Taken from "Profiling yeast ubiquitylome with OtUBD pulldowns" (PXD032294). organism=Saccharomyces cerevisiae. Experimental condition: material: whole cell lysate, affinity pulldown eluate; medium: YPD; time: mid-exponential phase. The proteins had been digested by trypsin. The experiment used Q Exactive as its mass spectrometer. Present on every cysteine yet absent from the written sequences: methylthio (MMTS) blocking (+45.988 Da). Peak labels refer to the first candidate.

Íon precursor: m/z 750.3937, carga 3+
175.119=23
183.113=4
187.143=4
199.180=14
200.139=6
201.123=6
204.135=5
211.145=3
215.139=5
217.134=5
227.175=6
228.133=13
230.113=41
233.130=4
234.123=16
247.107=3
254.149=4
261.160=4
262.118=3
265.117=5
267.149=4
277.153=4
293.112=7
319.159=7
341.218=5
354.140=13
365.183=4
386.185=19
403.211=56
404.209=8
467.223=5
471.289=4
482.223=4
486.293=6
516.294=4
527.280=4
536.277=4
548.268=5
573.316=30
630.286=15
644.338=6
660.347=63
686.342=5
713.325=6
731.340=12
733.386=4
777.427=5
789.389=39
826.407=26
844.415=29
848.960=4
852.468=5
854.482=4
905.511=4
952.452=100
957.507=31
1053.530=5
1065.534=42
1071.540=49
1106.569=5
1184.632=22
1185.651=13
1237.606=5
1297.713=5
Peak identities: 175.12 = y1, 187.14 = int. TL-CO, 199.18 = int. LL-CO, 200.14 = int. LN-CO, 211.15 = int. IP, 215.14 = int. TL, 227.18 = int. LL, 228.13 = int. LN, 247.11 = int. YT-H2O, 265.12 = int. YT, 277.15 = int. IY, 293.11 = int. YE, 341.22 = int. LLN, 354.14 = b3, 386.19 = y3-NH3, 403.21 = y3, 467.22 = b4, 516.29 = y4, 536.28 = b9 2+, 573.32 = y5, 630.29 = b5, 660.35 = y6, 713.33 = b6-H2O, 731.34 = b6, 789.39 = y7, 826.41 = b7-H2O, 844.42 = b7, 952.45 = y8, 957.51 = b8, 1053.53 = b9-H2O, 1065.53 = y9, 1071.54 = b9, 1184.63 = b10, 1297.71 = b11
Proposed peptide: ESHIYTLLNIIYESGIPMR - 99%
Modifications: none
Elemental formula: C102H161N25O30S
Matched intensity: 77%
Bond coverage: 15 of 18
Observed mass: 2248.159 Da